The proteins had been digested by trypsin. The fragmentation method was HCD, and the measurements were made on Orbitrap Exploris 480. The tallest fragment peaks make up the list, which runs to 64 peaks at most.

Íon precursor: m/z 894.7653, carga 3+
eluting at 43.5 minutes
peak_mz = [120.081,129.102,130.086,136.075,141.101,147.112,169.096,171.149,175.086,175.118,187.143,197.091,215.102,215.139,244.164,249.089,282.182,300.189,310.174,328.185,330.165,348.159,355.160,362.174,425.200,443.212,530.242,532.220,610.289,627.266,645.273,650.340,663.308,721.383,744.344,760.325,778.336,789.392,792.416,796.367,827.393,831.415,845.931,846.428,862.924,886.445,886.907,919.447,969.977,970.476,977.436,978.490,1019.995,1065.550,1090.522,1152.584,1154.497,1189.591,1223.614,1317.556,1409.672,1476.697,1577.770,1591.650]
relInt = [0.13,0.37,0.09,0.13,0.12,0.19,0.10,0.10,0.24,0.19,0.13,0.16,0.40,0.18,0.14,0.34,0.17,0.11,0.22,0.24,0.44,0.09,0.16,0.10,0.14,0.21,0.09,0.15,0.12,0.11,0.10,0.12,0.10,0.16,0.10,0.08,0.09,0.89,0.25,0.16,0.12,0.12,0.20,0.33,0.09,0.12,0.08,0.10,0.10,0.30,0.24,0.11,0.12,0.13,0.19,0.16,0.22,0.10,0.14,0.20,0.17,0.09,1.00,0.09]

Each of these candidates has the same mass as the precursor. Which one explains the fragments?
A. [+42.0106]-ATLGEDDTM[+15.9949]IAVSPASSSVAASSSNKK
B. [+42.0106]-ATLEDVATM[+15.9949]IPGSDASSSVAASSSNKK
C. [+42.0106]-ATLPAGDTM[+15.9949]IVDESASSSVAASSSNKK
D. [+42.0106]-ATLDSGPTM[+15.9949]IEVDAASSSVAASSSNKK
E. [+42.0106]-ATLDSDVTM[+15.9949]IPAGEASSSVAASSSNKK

E, sequence [+42.0106]-ATLDSDVTM[+15.9949]IPAGEASSSVAASSSNKK. Looking at matched b and y ions, we get 10 for A, 9 for B, 10 for C, 12 for D and 19 for E.

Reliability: confident, 99%
Peak identities:
y1: 147.112
y6: 650.340
y7: 721.383
y8: 792.416
y11: 1065.550
y12: 1152.584
y13: 1223.614
y15: 1409.672
y17: 1577.770
y17^2+: 789.392
y18^2+: 845.931
y19^2+: 919.447
y20^2+: 969.977
b2: 215.102
b3: 328.185
b4: 443.212
b5: 530.242
b6: 645.273
b7: 744.344
y1-H2O: 129.102
y1-NH3: 130.086
b2-H2O: 197.091
b3-H2O: 310.174
b4-H2O: 425.200
b6-H2O: 627.266
a3: 300.189
int. PA-CO: 141.101
int. PA: 169.096
int. TL-CO: 187.143
int. TL: 215.139
int. TM[+15.9949]: 249.089
int. IPA: 282.182
int. TLD: 330.165
int. VTM[+15.9949]: 348.159
int. PAGE: 355.160
int. TM[+15.9949]I: 362.174
y18^2+ isotope: 846.428